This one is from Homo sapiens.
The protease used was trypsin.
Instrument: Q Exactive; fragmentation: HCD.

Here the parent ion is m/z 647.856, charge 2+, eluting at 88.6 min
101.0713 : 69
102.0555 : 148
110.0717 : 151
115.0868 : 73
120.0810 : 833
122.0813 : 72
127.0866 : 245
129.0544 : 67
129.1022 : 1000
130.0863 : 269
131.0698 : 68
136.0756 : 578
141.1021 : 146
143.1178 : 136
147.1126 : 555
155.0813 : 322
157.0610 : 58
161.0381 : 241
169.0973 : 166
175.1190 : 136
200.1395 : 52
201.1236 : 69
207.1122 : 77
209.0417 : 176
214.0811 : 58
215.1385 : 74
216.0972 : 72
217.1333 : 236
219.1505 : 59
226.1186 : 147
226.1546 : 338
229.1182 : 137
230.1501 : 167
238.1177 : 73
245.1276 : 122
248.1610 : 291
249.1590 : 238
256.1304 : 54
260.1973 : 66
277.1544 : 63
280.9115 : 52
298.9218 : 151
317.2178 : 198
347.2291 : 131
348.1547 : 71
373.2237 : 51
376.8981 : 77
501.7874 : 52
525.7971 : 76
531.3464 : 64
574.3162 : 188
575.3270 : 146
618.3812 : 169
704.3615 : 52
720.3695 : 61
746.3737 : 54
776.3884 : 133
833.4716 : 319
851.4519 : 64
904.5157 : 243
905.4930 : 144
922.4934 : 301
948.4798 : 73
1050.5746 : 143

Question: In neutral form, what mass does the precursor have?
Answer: Using (m/z − 1.00728) × 2, the mass is 1293.697 Da.

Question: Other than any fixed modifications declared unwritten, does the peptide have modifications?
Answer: No modifications to list.

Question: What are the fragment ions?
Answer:
102.0555 immonium E
120.0810 immonium F
129.1022 y1-H2O
130.0863 y1-NH3
147.1126 y1
217.1333 a2
230.1501 y2-H2O
245.1276 b2
248.1610 y2
347.2291 y3
348.1547 int. AEF
373.2237 b3
525.7971 y9 2+
574.3162 y10 2+
720.3695 b6
851.4519 y7
922.4934 y8
948.4798 b8
1050.5746 y9

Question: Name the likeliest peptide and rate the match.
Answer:
1. FPKAEFVEVTK | very high

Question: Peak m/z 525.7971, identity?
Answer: m/z 525.7971 is identified as y9 2+, representing the last 9 residues (KAEFVEVTK), charge 2+.

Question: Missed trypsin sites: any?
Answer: 1 altogether: after K3.